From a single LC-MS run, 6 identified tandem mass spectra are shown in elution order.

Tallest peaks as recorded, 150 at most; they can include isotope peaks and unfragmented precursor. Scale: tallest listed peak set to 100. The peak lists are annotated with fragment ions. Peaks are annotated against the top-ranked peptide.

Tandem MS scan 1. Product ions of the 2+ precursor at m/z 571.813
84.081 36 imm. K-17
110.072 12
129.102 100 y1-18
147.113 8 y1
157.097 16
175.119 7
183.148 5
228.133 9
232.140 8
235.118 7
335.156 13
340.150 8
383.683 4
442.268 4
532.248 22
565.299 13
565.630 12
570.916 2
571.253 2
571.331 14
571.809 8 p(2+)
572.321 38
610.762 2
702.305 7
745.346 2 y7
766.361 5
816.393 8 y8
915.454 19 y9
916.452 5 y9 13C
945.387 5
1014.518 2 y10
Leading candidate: KVVASGGAYYK
Assignment confidence: 90%
Elemental formula: C53H83N13O15

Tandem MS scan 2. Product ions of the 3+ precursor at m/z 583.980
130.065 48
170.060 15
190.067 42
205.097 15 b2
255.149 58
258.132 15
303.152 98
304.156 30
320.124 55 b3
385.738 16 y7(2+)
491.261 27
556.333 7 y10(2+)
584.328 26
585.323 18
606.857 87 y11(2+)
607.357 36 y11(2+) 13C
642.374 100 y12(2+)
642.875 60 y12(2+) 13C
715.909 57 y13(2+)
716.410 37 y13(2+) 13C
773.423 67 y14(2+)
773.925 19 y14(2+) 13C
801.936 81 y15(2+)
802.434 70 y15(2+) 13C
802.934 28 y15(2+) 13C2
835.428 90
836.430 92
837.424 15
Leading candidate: FGDFATIVEARPITGR
Assignment confidence: 90%
Elemental formula: C79H124N22O23

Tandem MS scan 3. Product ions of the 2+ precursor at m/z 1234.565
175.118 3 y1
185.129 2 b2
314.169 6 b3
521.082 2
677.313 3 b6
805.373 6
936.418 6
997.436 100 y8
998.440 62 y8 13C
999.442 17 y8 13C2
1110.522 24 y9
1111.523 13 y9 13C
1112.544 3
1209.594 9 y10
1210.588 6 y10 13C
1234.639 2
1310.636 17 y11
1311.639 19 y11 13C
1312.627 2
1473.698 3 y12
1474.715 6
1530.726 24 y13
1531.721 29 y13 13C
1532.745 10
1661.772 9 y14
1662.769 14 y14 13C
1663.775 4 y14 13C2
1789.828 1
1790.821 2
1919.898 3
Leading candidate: ALEYAEEMGYTVIPSC[+57.0215]SYVER as its M+1 isotope
Assignment confidence: 90%
Elemental formula: C108H163N25O37S2

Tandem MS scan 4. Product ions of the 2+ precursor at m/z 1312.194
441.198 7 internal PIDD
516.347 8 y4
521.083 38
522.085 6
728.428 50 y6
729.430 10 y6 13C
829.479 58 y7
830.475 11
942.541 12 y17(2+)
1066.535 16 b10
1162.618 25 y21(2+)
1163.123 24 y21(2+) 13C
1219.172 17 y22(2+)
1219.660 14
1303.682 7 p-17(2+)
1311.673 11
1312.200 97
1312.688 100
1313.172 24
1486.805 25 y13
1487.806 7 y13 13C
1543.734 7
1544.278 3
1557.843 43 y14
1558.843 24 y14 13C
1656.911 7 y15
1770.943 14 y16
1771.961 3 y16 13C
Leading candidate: ADLPIDDLNVASNETLITPDQLKK
Assignment confidence: 90%
Elemental formula: C114H191N29O41

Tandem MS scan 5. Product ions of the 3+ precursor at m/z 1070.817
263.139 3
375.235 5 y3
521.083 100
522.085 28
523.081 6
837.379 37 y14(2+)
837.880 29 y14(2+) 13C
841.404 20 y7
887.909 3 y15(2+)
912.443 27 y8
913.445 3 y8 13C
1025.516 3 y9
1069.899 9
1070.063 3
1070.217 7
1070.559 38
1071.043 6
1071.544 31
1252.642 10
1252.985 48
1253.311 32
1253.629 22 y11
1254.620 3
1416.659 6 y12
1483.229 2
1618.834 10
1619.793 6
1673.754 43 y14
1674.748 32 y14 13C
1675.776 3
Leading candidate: MSDLGYQSNAQAGLTPC[+57.0215]YNNLASYTDSLR
Assignment confidence: 90%
Elemental formula: C135H208N38O49S2

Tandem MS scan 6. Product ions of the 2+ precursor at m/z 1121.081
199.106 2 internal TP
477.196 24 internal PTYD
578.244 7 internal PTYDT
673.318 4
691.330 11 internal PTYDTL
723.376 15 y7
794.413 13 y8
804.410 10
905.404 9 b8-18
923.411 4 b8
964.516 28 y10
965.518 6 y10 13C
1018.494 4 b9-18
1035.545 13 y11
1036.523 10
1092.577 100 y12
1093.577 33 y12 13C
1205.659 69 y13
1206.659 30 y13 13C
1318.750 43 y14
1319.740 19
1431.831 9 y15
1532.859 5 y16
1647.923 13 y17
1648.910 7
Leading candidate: MTPTYDTLIIGAGIAGASLGYR
Assignment confidence: 90%
Elemental formula: C100H161N25O31S

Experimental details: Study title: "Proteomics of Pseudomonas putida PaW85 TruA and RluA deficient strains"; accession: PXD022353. In terms of species, the sample is from Pseudomonas putida KT2440. The peptides result from digestion with trypsin. The mass spectrometer was LTQ Orbitrap XL.